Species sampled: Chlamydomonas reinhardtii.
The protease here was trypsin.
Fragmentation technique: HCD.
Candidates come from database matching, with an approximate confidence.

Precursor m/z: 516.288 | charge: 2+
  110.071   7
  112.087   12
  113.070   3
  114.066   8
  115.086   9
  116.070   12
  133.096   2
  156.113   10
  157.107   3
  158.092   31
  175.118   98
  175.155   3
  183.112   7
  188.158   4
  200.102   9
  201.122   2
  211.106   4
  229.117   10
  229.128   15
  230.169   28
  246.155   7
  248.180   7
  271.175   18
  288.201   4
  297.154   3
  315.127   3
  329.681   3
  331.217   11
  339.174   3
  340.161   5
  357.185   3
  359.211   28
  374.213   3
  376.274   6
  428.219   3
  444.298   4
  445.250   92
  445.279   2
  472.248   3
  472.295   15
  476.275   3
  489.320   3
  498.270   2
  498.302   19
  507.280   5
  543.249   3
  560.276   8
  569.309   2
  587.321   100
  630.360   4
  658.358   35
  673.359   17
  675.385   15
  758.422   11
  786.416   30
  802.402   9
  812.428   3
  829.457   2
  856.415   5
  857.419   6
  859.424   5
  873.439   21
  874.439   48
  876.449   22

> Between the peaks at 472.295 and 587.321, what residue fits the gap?
Gap of 115.026 observed, consistent with residue mass 115.027 for aspartate (D).

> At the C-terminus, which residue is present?
R, that is, arginine.

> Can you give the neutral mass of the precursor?
Neutral mass = 2 × (m/z − 1.00728) = 1030.561 Da.

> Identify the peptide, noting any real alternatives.
(tmt)-ELDAQAR - 99%

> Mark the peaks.
175.118 is y1, 246.155 is y2, 374.213 is y3, 445.250 is y4, 560.276 is y5, 673.359 is y6, 359.211 is b1, 472.295 is b2, 587.321 is b3, 658.358 is b4, 786.416 is b5, 157.107 is y1-H2O, 158.092 is y1-NH3, 229.128 is y2-NH3, 357.185 is y3-NH3, 428.219 is y4-NH3, 543.249 is y5-NH3, 569.309 is b3-H2O, 331.217 is a1, 444.298 is a2, 630.360 is a4, 758.422 is a5, 507.280 is precursor-H2O++, 200.102 is int AQ, 201.122 is int LD-CO, 229.117 is int LD, 315.127 is int DAQ, 112.087 is imm. R-NH3, 230.169 is intact tag